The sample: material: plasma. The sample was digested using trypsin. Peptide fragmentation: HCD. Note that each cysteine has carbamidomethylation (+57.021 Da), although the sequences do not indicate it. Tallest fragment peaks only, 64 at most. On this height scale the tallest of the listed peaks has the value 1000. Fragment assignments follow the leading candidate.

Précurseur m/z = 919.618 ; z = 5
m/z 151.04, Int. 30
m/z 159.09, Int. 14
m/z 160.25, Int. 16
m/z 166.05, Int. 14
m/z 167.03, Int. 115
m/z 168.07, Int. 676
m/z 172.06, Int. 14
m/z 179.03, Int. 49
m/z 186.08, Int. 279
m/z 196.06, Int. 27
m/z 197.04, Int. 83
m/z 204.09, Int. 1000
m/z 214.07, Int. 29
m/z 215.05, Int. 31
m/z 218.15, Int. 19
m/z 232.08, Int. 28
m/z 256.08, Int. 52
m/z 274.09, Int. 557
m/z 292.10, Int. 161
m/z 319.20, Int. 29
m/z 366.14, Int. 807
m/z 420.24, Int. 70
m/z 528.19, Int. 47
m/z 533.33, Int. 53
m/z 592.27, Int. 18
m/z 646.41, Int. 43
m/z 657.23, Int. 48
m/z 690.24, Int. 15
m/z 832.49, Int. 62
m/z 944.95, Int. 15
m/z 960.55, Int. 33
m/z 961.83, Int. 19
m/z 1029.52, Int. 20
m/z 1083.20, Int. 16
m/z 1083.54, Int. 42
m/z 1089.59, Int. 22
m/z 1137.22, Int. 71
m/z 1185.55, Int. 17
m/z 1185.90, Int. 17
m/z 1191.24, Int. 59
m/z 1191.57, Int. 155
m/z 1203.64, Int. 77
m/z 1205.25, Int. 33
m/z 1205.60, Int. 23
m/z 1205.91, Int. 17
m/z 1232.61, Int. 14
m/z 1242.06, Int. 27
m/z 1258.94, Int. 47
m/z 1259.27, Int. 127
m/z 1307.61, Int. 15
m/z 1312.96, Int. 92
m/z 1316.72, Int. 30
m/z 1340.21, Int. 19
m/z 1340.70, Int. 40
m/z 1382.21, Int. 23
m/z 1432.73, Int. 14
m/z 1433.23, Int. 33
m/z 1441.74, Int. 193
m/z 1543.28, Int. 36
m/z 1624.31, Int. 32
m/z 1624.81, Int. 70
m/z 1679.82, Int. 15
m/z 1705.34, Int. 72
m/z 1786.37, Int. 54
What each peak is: y2 +AK at 218.15; y3 +T at 319.20; y4 +T at 420.24; y5 +L at 533.33; y6 +L at 646.41; y7 +W at 832.49; y8 +Q at 960.55; y9 +E at 1089.59; y10 +N at 1203.64; y11 +I at 1316.72; b5 at 592.27; HexNAc-2H2O oxonium at 168.07; HexNAc-H2O oxonium at 186.08; HexNAc oxonium at 204.09; NeuAc-H2O oxonium at 274.09; NeuAc oxonium at 292.10; HexHexNAc oxonium at 366.14; Hex2HexNAc oxonium at 528.19; HexHexNAcNeuAc oxonium at 657.23; Y3 3+ at 1083.20; Y4 3+ at 1137.22; Y5 3+ at 1191.24; Y0 2+ at 1340.21; Y1 2+ at 1441.74; Y2 2+ at 1543.28; Y3 2+ at 1624.31; Y4 2+ at 1705.34; Y5 2+ at 1786.37; immonium W at 159.09; Y3 3+ M+1 at 1083.54; Y5 3+ M+1 at 1191.57; Y0 2+ M+1 at 1340.70; Y3 2+ M+1 at 1624.81
Candidate: MVSHHN(+1913.68)LTTGATLINEQWLLTTAK at M+1
Estimated probability: 90%
PTMs: an N-glycan of composition HexNAc4Hex5NeuAc1 on N6 | Molecular formula: C191H310N38O89S | Monoisotopic mass: 4592.0620 Da | Intensity explained: 82% | Precursor neutral mass: 4593.054 Da (M+1 peak)